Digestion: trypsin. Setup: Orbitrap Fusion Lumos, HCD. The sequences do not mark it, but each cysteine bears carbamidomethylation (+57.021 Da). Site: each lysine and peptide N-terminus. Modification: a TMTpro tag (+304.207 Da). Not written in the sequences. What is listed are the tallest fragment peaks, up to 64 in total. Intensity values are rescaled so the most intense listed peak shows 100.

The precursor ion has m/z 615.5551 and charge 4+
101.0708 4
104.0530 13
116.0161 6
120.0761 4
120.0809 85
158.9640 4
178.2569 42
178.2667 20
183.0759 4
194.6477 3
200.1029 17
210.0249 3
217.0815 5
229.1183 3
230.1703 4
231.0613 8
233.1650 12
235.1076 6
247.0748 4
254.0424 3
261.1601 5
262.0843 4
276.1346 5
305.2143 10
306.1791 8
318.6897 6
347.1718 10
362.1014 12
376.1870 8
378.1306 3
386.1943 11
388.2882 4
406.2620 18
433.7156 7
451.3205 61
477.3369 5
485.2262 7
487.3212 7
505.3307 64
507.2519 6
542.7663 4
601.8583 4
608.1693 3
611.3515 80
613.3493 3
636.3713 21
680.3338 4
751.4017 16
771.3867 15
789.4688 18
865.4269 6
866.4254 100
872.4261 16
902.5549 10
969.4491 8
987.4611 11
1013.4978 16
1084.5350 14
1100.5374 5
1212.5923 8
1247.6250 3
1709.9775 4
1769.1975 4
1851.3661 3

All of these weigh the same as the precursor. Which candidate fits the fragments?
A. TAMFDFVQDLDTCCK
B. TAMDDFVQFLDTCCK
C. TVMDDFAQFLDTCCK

C: TVMDDFAQFLDTCCK. Compare the matched b and y ions: 9 for A, 12 for B and 16 for C.

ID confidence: firm, 99%
Peak assignments: 451.32: y1 +K, 611.35: y2 +C, 306.18: y2^2+, 771.39: y3 +C, 386.19: y3^2+, 872.43: y4 +T, 987.46: y5 +D, 1100.54: y6 +L, 406.26: b1 +T, 505.33: b2 +V, 636.37: b3 +M, 751.40: b4 +D, 866.43: b5 +D, 1013.50: b6 +F, 1084.54: b7 +A, 1212.59: b8 +Q, 969.45: y5-H2O, 485.23: y5-H2O^2+, 487.32: b2-H2O, 477.34: a2, 200.10: int. AQ, 217.08: int. DT, 229.12: int. LD, 231.06: int. DD, 233.17: int. FL-CO, 247.07: int. MD, 261.16: int. FL, 262.08: int. TC, 276.13: int. QF, 347.17: int. FAQ, 362.10: int. MDD, 376.19: int. FLD, 378.13: int. DDF, 101.07: imm Q, 104.05: imm M, 120.08: imm F, 305.21: intact tag